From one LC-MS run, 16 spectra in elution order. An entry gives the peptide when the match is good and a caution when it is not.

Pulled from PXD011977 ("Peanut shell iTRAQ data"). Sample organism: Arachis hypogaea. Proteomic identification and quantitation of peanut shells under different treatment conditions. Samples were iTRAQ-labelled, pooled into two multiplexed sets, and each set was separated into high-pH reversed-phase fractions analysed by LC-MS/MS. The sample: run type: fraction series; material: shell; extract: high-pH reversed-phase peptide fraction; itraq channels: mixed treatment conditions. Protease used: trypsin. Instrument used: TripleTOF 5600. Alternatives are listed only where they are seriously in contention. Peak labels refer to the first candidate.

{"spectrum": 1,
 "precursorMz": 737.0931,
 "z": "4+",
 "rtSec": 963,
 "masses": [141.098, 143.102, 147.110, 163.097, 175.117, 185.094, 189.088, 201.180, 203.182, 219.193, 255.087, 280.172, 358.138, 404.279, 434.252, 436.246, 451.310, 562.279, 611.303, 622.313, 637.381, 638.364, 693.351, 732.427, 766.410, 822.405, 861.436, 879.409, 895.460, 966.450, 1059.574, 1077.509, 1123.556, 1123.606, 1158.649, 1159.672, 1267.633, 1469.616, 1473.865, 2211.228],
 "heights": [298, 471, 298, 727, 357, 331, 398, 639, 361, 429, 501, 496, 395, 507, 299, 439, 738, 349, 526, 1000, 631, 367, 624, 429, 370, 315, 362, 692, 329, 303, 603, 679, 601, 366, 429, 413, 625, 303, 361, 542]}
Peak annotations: 451.310: y1 +K[iTRAQ8plex], 637.381: y3 +GE, 766.410: y4 +E, 895.460: y5 +E, 1123.556: y7 +PM, 562.279: y7^2+, 436.246: b1 +[iTRAQ8plex]-M, 622.313: b3 +AD, 693.351: b4 +A, 822.405: b5 +E, 879.409: b6 +G, 966.450: b7 +S, 358.138: internal PME
Possible peptides:
1. [iTRAQ8plex]-MADAEGSSN[Deamidated]GGGEPSVAPMEEGEK[iTRAQ8plex] - fairly confident
2. [iTRAQ8plex]-MADAEGSSNGGGEPSVAPMEEGEK[iTRAQ8plex] selected as M+1 - doubtful
Molecular formula: C106[13C]14H193N31[15N]2O48S2
Order not shown by the fragments: A2-D3, S8-A17, P18-M19, G22-E23

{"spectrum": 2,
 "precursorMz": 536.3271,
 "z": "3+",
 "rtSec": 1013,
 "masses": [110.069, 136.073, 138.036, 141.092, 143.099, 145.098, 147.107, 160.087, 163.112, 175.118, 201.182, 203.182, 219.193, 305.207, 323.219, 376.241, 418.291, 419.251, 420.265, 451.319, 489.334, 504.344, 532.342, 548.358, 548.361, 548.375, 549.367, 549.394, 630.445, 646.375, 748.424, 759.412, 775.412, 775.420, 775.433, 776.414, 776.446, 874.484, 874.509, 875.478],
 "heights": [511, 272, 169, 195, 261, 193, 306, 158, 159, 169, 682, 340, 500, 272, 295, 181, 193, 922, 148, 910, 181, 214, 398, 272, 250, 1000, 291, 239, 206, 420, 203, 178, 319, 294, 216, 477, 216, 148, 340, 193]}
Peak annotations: 451.319: y1 +K[iTRAQ8plex], 548.375: y2 +P, 419.251: b1 +[iTRAQ8plex]-N, 532.342: b2 +I, 646.375: b3 +N, 775.420: b4 +E, 874.484: b5 +V, 504.344: a2
Possible peptides:
1. [iTRAQ8plex]-NINEVLAPK[iTRAQ8plex] selected as M+1 - confident
Molecular formula: C58[13C]14H124N18[15N]2O20
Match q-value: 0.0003
Order not shown by the fragments: L6-A7

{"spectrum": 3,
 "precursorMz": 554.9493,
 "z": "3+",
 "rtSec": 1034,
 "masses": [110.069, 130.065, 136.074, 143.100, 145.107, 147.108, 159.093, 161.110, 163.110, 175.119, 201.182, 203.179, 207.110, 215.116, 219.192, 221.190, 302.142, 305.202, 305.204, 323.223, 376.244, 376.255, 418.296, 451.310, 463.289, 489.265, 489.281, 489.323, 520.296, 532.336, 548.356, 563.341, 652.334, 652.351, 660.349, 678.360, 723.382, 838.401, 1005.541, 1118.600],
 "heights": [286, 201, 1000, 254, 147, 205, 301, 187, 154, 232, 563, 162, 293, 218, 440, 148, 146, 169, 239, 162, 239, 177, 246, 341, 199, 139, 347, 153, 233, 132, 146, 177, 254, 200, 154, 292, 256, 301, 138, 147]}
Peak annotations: 175.119: y1 +R, 489.281: y5, 652.334: y6 +Y, 723.382: y7 +A, 838.401: y8 +N[Deamidated], 376.255: b1 +[iTRAQ8plex]-A, 463.289: b2 +S, 520.296: b3 +G, 678.360: b5 +AS, 215.116: y2-17, 302.142: y3-17, 660.349: b5-18, 136.074: imm(Y)
Possible peptides:
1. [iTRAQ8plex]-ASGASFN[Deamidated]AYGLSGR - confident
Molecular formula: C65[13C]7H111N20[15N]O24
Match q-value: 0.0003
Order not shown by the fragments: A4-S5, G10-G13

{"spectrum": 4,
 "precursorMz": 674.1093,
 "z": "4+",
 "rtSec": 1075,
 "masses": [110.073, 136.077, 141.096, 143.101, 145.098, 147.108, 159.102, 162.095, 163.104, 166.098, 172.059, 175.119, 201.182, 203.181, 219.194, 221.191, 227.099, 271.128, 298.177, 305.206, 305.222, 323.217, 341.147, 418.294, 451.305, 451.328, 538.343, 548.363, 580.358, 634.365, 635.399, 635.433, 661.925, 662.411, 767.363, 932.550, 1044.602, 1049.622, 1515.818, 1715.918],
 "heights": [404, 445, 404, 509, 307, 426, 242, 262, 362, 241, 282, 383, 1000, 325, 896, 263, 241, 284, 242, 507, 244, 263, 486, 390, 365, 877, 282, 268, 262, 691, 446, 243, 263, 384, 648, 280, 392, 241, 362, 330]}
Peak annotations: 548.363: y2 +PK[iTRAQ8plex], 1515.818: y11, 1715.918: y13 +SI, 767.363: b4, 136.077: imm(Y)
Possible peptides:
1. [iTRAQ8plex]-SEMDPISINYTSGTTSRPK[iTRAQ8plex] selected as M+1 - doubtful

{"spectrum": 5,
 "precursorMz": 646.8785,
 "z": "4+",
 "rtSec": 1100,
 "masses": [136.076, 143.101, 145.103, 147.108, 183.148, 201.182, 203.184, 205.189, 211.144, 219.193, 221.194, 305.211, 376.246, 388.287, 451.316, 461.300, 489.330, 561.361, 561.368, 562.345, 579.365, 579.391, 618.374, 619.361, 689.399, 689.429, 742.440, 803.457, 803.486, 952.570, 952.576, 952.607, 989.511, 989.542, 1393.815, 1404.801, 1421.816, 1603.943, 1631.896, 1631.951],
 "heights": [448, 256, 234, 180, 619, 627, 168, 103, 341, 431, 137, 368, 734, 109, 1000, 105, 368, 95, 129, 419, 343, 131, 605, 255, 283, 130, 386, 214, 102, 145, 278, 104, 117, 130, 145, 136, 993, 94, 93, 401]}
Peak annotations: 451.316: y1 +K[iTRAQ8plex], 742.440: y3 +YQ, 952.576: y5 +PL, 376.246: b1 +[iTRAQ8plex]-A, 489.330: b2 +I, 618.374: b3 +E, 803.457: b5 +AN, 989.511: b7 +EG, 1421.816: b8 +K[iTRAQ8plex], 1631.951: b10 +PL, 561.361: y2-18, 562.345: y2-17, 1404.801: b8-17, 1393.815: a8, 183.148: internal PL-28, 211.144: internal PL, 136.076: imm(Y), 305.211: tag ion
Possible peptides:
1. [iTRAQ8plex]-AIEANEGK[iTRAQ8plex]PLPLYQK[iTRAQ8plex] selected as M+1 - fairly confident
Molecular formula: C97[13C]21H195N28[15N]3O32
Order not shown by the fragments: A4-N5, E6-G7, P9-L10, P11-L12, Y13-Q14

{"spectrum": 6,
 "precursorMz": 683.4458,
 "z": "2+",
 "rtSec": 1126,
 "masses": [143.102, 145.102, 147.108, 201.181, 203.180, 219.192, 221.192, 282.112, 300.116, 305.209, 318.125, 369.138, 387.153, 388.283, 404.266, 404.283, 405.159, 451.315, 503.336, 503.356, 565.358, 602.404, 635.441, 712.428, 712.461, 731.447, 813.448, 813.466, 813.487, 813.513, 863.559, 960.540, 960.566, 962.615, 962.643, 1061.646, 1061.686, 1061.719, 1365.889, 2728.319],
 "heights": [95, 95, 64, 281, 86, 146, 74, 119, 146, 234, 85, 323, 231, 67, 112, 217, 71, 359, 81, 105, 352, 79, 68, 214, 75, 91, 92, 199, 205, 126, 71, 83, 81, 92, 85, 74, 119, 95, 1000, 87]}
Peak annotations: 451.315: y1 +K[iTRAQ8plex], 635.441: y3 +LA, 863.559: y5 +VE, 962.615: y6 +V, 404.283: b1 +[iTRAQ8plex]-V, 503.356: b2 +V, 731.447: b4 +VE, 1365.889: prec
Possible peptides:
1. [iTRAQ8plex]-VVVELAK[iTRAQ8plex] - fairly confident
Molecular formula: C49[13C]14H112N14[15N]2O16
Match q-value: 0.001
Order not shown by the fragments: V3-E4, L5-A6

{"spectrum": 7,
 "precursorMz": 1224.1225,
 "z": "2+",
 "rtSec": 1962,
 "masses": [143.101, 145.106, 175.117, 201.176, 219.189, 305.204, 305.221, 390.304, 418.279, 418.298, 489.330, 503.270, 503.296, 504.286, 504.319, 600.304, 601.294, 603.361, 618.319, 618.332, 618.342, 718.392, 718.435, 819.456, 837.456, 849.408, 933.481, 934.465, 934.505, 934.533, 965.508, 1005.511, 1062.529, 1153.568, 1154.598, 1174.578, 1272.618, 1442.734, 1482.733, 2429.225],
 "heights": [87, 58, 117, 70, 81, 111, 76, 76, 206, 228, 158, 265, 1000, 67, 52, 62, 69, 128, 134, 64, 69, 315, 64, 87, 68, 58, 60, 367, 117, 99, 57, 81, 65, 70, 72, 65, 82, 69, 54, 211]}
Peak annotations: 175.117: y1 +R, 503.296: y4 +SIQ, 618.319: y5 +N[Deamidated], 965.508: y8 +VFT, 1272.618: y11 +GSY, 1442.734: y13 +GL, 418.298: b1 +[iTRAQ8plex]-I, 489.330: b2 +A, 718.392: b4 +ND, 819.456: b5 +T, 934.465: b6 +N[Deamidated], 1005.511: b7 +A, 1062.529: b8 +G, 1482.733: b12, 600.304: y5-18, 601.294: y5-17, 849.408: y7-17, 390.304: a1
Possible peptides:
1. [iTRAQ8plex]-IANDTN[Deamidated]AGLGSYVFTN[Deamidated]SIQR - fairly confident
2. [iTRAQ8plex]-IANDTN[Deamidated]AGLGSYVFTNSIQ[Deamidated]R - doubtful
Molecular formula: C99[13C]7H167N28[15N]O37
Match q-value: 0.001
Order not shown by the fragments: N3-D4, G10-Y12, V13-T15, S17-Q19

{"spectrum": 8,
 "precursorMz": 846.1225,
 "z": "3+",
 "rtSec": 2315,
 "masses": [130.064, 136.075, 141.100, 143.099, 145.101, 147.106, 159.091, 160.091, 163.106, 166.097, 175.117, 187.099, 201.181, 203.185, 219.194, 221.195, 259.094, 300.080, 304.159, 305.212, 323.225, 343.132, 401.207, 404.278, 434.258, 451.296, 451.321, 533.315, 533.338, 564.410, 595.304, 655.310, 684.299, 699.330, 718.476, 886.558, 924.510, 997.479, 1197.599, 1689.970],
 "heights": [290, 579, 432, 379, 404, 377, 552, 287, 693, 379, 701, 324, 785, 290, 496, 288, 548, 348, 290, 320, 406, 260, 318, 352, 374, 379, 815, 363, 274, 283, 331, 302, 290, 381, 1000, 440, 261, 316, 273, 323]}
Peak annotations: 175.117: y1 +R, 304.159: y2 +E, 655.310: y5 +DHV, 404.278: b1 +[iTRAQ8plex]-V, 533.315: b2 +E, 305.212: tag ion
Possible peptides:
1. [iTRAQ8plex]-VEIAHIAELIELPM[Oxidation]DHVER selected as M+2 - tentative

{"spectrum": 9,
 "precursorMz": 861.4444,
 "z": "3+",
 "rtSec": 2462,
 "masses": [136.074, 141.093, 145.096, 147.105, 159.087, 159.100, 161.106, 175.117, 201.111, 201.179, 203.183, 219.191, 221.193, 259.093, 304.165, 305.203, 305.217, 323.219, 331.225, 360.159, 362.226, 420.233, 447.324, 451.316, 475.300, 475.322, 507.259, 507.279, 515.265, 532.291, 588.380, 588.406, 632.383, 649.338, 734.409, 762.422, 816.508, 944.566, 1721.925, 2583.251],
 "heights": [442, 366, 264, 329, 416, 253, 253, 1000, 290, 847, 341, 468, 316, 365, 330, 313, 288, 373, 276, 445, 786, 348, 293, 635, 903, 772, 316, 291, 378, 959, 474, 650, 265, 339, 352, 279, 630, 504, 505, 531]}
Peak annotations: 175.117: y1 +R, 331.225: y2 +R, 532.291: y4 +SN, 362.226: b1 +[iTRAQ8plex]-G, 475.322: b2 +I, 588.406: b3 +I, 816.508: b5 +ID, 944.566: b6 +Q, 515.265: y4-17, 447.324: a2
Possible peptides:
1. [iTRAQ8plex]-GIIIDQPFDVFEEQN[Deamidated]SNRR - leaning
2. [iTRAQ8plex]-GIIIDQPFDVFEEQNSNRR selected as M+1 - doubtful

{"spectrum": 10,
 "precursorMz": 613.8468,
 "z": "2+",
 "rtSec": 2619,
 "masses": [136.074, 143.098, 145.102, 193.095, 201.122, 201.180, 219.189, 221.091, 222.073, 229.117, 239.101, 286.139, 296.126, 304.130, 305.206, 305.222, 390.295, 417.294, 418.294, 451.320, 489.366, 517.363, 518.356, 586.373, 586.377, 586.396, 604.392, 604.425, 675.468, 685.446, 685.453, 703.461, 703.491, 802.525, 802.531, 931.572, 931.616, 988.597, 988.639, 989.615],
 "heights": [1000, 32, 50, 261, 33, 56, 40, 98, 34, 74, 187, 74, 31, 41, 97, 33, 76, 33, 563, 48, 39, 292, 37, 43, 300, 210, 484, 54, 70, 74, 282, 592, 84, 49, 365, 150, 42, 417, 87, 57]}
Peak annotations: 239.101: y2 +YG, 296.126: y3 +G, 418.294: b1 +[iTRAQ8plex]-I, 517.363: b2 +V, 604.392: b3 +S, 703.461: b4 +V, 802.531: b5 +V, 931.572: b6 +E, 988.597: b7 +G, 221.091: y2-18, 685.453: b4-18, 390.295: a1, 489.366: a2, 675.468: a4, 201.122: internal VE-28, 229.117: internal VE, 286.139: internal VEG, 136.074: imm(Y)
Possible peptides:
1. [iTRAQ8plex]-IVSVVEGYG - confident
Molecular formula: C49[13C]7H91N12[15N]O17
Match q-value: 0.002
Order not shown by the fragments: Y8-G9

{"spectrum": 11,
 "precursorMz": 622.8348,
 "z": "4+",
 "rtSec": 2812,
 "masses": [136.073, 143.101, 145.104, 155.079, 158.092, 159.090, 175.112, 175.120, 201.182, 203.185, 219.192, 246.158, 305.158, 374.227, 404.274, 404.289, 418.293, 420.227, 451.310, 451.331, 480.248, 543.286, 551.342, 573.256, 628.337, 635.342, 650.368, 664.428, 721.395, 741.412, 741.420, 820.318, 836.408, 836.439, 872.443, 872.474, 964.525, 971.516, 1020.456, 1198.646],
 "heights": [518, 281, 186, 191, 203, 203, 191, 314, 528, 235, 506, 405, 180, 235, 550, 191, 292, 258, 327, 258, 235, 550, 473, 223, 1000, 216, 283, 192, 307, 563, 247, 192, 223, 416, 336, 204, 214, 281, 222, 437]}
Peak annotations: 175.120: y1 +R, 480.248: y4 +SAF, 650.368: y6 +GI, 721.395: y7 +A, 836.439: y8 +N[Deamidated], 628.337: b3 +[iTRAQ8plex]-DHA, 741.420: b4 +I, 872.474: b5 +M, 971.516: b6 +V, 543.286: b7^2+ +N, 1198.646: b8 +L, 635.342: b9^2+ +A, 158.092: y1-17, 305.158: y2-17
Possible peptides:
1. [iTRAQ8plex]-DHAIMVNLAAALQN[Deamidated]AGISAFR - fairly confident
Molecular formula: C102[13C]7H178N31[15N]O32S
Order not shown by the fragments: D1-A3, A10-Q13, G16-I17, S18-F20

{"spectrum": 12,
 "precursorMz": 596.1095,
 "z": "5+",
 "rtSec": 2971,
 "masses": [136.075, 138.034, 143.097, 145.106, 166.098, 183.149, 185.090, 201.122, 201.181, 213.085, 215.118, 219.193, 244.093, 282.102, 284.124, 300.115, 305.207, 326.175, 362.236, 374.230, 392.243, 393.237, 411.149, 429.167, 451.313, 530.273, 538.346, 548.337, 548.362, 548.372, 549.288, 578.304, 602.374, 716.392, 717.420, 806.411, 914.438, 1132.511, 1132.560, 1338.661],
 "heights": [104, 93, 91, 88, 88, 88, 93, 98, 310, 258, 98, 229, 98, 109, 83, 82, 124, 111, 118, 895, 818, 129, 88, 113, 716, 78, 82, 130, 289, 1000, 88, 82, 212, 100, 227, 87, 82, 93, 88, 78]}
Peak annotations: 451.313: y1 +K[iTRAQ8plex], 538.346: y2 +S, 392.243: b1 +[iTRAQ8plex]-S, 1132.560: b8
Possible peptides:
1. [iTRAQ8plex]-SNPQSEQGLAEFETEIEMLSK[iTRAQ8plex] selected as M+1 - tentative

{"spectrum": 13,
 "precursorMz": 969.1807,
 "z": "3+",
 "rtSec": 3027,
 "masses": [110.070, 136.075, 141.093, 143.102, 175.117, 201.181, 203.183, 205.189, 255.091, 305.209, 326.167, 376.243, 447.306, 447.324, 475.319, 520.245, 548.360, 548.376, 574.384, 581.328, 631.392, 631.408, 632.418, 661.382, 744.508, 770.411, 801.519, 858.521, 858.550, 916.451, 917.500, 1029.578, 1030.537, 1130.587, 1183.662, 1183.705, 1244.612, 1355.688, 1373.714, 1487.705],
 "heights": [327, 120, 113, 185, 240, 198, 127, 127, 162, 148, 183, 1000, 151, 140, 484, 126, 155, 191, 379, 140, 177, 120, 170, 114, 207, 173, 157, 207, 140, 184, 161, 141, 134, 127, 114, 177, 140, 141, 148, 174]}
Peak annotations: 175.117: y1 +R, 916.451: y7, 1130.587: y9 +TL, 1244.612: y10 +N, 1487.705: y12 +DQ, 376.243: b1 +[iTRAQ8plex]-A, 475.319: b2 +V, 574.384: b3 +V, 631.408: b4 +G, 801.519: b6 +IG, 858.521: b7 +G, 1183.705: b10 +PLD, 1355.688: y11-17, 447.324: a2, 326.167: internal PLD, 110.070: imm(H), 136.075: imm(Y), 305.209: tag ion
Possible peptides:
1. [iTRAQ8plex]-AVVGIGGPLDHPDQNTLFGYFNIR selected as M+1 - fairly confident
Molecular formula: C126[13C]7H202N35[15N]O37
Order not shown by the fragments: I5-G6, P8-D10, H11-P12, D13-Q14, T16-L17, F18-I23

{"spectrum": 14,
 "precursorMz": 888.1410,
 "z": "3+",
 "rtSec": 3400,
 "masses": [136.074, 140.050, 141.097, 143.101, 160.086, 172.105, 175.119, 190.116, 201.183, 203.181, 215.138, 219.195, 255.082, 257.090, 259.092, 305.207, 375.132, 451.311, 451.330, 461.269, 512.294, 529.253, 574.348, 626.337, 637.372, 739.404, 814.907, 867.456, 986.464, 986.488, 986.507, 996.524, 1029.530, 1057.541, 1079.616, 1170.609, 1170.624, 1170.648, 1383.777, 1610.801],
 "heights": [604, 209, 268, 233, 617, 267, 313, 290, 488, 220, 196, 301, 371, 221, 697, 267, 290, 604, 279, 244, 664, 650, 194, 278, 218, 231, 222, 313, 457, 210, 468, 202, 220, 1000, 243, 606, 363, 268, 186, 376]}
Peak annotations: no ion series assigned
Possible peptides: no reliable match

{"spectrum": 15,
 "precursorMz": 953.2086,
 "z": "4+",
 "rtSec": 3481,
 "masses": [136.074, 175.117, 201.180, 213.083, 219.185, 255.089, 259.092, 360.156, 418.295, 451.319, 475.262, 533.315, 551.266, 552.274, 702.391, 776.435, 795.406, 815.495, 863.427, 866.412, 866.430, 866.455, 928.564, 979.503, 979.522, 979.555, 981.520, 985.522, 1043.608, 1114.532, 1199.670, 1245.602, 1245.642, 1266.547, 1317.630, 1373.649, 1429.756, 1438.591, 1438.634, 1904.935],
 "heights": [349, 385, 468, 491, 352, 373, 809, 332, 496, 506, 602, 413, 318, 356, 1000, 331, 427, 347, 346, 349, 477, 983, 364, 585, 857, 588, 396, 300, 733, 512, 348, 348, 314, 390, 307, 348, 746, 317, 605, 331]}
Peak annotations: 175.117: y1 +R, 475.262: y5, 702.391: y7 +NL, 928.564: y9 +II, 1199.670: y12 +GVD, 418.295: b1 +[iTRAQ8plex]-I, 533.315: b2 +D, 863.427: b5 +ENS, 1266.547: b8 +C[Carbamidomethyl]NE, 1438.591: b10 +GD, 360.156: internal DIM
Possible peptides:
1. [iTRAQ8plex]-IDENSC[Carbamidomethyl]NEGDIMSAIDQAINDGVDIINLSVGGR selected as M+1 - leaning
2. [iTRAQ8plex]-IDENSC[Carbamidomethyl]NEGDIMSAIDQAIN[Deamidated]DGVDIINLSVGGR - doubtful
3. [iTRAQ8plex]-IDENSC[Carbamidomethyl]NEGDIMSAIDQ[Deamidated]AINDGVDIINLSVGGR - doubtful

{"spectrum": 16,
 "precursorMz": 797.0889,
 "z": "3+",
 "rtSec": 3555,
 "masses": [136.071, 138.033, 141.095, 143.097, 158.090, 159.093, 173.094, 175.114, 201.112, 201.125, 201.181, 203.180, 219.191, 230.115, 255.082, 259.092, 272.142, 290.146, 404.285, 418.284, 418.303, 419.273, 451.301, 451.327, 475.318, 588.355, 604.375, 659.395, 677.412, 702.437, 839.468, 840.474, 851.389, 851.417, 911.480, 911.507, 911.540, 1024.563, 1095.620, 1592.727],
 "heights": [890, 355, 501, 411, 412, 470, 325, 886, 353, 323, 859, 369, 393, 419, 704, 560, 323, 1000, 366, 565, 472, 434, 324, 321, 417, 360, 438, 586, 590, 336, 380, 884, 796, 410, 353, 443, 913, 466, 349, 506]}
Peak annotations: 290.146: y2 +N[Deamidated]R, 851.389: y7, 677.412: b4, 840.474: b5 +Y, 911.507: b6 +A, 1095.620: b8 +IA, 158.090: y1-17, 588.355: b3-18, 659.395: b4-18, 230.115: internal ATG
Possible peptides:
1. [iTRAQ8plex]-LSTAYAIATGTALGIFEDN[Deamidated]R - fairly confident
Molecular formula: C99[13C]7H169N26[15N]O35
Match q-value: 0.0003
Order not shown by the fragments: L1-A4, I7-A8, T9-L13, G14-D18, N19-R20